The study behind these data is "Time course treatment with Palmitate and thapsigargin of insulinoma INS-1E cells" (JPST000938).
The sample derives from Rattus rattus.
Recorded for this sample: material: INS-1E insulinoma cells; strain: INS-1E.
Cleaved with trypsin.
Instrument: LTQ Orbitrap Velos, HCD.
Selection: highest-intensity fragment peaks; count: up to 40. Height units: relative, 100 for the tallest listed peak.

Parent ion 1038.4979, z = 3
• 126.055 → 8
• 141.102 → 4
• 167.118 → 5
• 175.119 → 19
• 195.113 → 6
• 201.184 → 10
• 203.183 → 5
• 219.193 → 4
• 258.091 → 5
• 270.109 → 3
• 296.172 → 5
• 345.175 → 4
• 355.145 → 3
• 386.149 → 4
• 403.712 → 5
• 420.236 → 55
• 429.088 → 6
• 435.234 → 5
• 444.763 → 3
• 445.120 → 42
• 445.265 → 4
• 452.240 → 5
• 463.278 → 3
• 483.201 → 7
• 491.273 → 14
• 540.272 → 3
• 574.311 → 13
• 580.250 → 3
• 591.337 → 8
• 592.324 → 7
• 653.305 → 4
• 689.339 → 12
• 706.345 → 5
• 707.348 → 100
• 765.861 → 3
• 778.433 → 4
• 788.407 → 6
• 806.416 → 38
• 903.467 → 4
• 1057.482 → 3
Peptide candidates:
- [iTRAQ8plex]-DATDVPPPPC[Carbamidomethyl]QTPAGPETEEEPYRR (confidence 0.99)
Modified residues: an iTRAQ 8-plex tag on the N-terminus and carbamidomethylation on C10
Formula: C126[13C]7H205N36[15N]O47S
Precursor error: +0.1 ppm
Explained intensity: 74%
Backbone bonds with an ion: 11 of 24
Order not shown by the fragments: P8-T12, P13-G15, P16-E21, P22-R24
Peak identities: 175.119 y1, 591.337 y4, 296.172 y4^2+, 653.305 y10^2+, 765.861 y13^2+, 1057.482 y18^2+, 420.236 b1, 491.273 b2, 592.324 b3, 707.348 b4, 806.416 b5, 903.467 b6, 574.311 b3-H2O, 689.339 b4-H2O, 788.407 b5-H2O, 463.278 a2, 778.433 a5, 167.118 internal-PP-CO, 195.113 internal-PP, 258.091 internal-PC[Carbamidomethyl], 355.145 internal-PPC[Carbamidomethyl], 386.149 internal-PC[Carbamidomethyl]Q, 483.201 internal-PPC[Carbamidomethyl]Q, 580.250 internal-PPPC[Carbamidomethyl]Q